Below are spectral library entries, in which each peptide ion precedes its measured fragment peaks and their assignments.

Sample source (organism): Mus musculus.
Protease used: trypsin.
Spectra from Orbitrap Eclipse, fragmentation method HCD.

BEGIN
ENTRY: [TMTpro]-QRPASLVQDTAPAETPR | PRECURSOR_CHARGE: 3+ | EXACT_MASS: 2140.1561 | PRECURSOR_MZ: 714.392
       m/z       相対強度         帰属
================================
   110.071         90
   141.102         17
   169.097         33
   175.119         56         y1
   181.600         41
   226.118         22
   230.170         37
   233.180         20
   255.145         65     y2-NH3
   257.113         20
   272.172         48         y2
   298.139         33 internal-PAE
   305.214         36    tag ion
   329.193         16
   370.197         15
   373.219         47         y3
   399.187         17 internal-PAET
   422.751         18       b5++
   451.320         61
   465.296         25
   468.278         20 internal-PASLV
   468.741         41
   473.733         27
   479.294         21       b6++
   482.738         79
   518.257         39
   528.828         19       b7++
   572.347         20     b2-NH3
   573.299         15         y5
   582.778         80
   592.858         18       b8++
   597.320         20
   605.394         25
   650.371         75       b9++
   666.410         24
   670.352         76         y6
   678.882         14
   691.888         15  b10-H2O++
   692.389         21 b10-H2O++ isotope
   700.895         35      b10++
   726.363         47
   736.413         31      b11++
   736.914         34 b11++ isotope
   737.448         17
   741.389         26         y7
   798.410         21
   809.399         29
   827.410         95
   827.469         17     b5-NH3
   842.436        100         y8
   866.489         15
   929.586         21
   957.461         24         y9
   971.516         14
   984.014         22
   991.017         44
   992.522         76
  1085.522         22        y10
  1139.598         14
  1142.606         19
  1144.616         15
  1299.729         14         b9
  1552.796         21        y15
  1553.798         26 y15 isotope
END
Probability: 0.99

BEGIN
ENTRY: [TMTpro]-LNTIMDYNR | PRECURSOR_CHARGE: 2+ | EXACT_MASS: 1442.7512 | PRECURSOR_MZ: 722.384
       m/z       相対強度         帰属
================================
   110.071         36
   120.081         13
   136.076         31     imm. Y
   158.092         14     y1-NH3
   175.119         68         y1
   181.596         21
   230.170         44
   232.177         10
   233.180         20
   257.159         30
   272.135         15     y2-NH3
   298.677          9
   305.214         60    tag ion
   323.225         21
   330.677         47
   376.251         26
   376.288          9
   380.211         11
   383.204         15
   388.288         18
   389.730         18
   390.303         14         a1
   398.735          9
   400.230         12
   404.282         24
   418.298         34         b1
   420.242         12
   421.729         25
   430.734         11
   435.198         13     y3-NH3
   451.320         58
   452.225        100         y3
   470.236         13
   487.262         37
   512.791         12
   513.310         18
   532.341         10         b2
   544.789         20
   562.352          9
   580.362          9
   586.331         12
   616.362         13     b3-NH3
   633.389         21         b3
   680.360         11
   713.425         11
   714.389         16
   746.472         13         b4
   748.415          9
   813.459         16
   844.463          9
   914.503         10
   992.541         27         b6
  1026.468         16         y8
  1040.522         13
  1077.566         10
  1192.593          9
  1214.603          9
  1265.603         12
  1270.616          9
  1271.623         11
  1282.635         43
  1283.640         49
  1286.642         38
  1288.650         54
END
Probability: 0.99

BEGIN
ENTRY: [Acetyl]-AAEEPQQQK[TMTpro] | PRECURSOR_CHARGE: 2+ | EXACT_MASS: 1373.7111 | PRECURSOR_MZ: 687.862
       m/z       相対強度         帰属
================================
   115.086         20
   146.092          5
   152.057          4
   155.081          3
   157.097          6         a2
   173.092         14 internal-AE-CO
   175.119          4
   181.097          6
   181.600         10
   184.060          4
   185.092         45         b2
   198.124         17 internal-PQ-CO
   201.087         69 internal-AE
   209.092          8
   212.103          4
   226.118         70 internal-PQ
   230.170         13
   233.180          5
   239.114          9
   240.098         17
   241.082         16 internal-EE-H2O
   243.145         12
   257.124         12 internal-QQ
   259.092         14 internal-EE
   281.187          5
   281.680          5
   284.124          4
   286.140          4         a3
   305.214         19    tag ion
   312.119          3 internal-AEE-H2O
   314.135         21         b3
   330.129         10 internal-AEE
   337.151         15
   337.195          8
   345.217         11
   351.130          7
   354.177         27 internal-PQQ
   368.156          5
   371.203          6
   388.288         23
   392.711          4
   400.733          8
   409.246         24
   409.738          4   y4-NH3++
   449.259          4
   449.751          4
   451.319        100         y1
   458.264         16   y5-NH3++
   465.209          6
   466.777         19       y5++
   482.235          5 internal-PQQQ
   561.367          7     y2-H2O
   562.351         30     y2-NH3
   579.378         54         y2
   672.400          4
   673.385          4
   690.410         35     y3-NH3
   707.436         41         y3
   801.442          7
   818.468         18     y4-NH3
   835.495          7         y4
   897.509          4
   915.520          4     y5-NH3
   932.547         35         y5
END
Probability: 0.99

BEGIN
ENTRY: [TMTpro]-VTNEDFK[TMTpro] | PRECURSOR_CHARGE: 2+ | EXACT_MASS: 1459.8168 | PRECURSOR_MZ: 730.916
       m/z       相対強度         帰属
================================
   110.071          4
   173.149          8
   175.119          7
   175.156          5
   179.169          8
   181.596         45
   181.603         11
   216.097          5
   230.170         62
   232.177         13
   233.180         20
   248.194          7
   304.232          6
   305.214         53    tag ion
   323.224         10
   376.287         40         a1
   388.288         18
   404.282         66         b1
   418.297          8
   420.241         10
   451.319         59         y1
   505.330         19         b2
   522.356          4
   598.388         58         y2
   619.372         15         b3
   680.921        100
   697.914          6
   713.415         22         y3
   721.911          6 precursor-H2O++
   748.414         20         b4
   753.342          4
   786.487          5
   824.444          6     y4-H2O
   842.458          9         y4
   863.442         59         b5
   910.521          6
   928.534          4
   941.604          5
   956.502         11         y5
   984.495          4
  1010.512         14         b6
  1032.615          6
  1057.547         32         y6
  1106.668          9
  1131.669          5
  1156.613          6
  1188.691         10
  1199.699          6
  1200.701          7
  1204.715          4
  1205.719        100
  1228.647          5
  1231.658          9
  1234.709          5
  1281.682          6
  1283.657          4
  1286.684          4
  1287.681          6
  1299.686         23
  1300.685         42
  1302.694         12
  1303.697         27
  1304.700         30
  1305.704         38
END
Probability: 0.99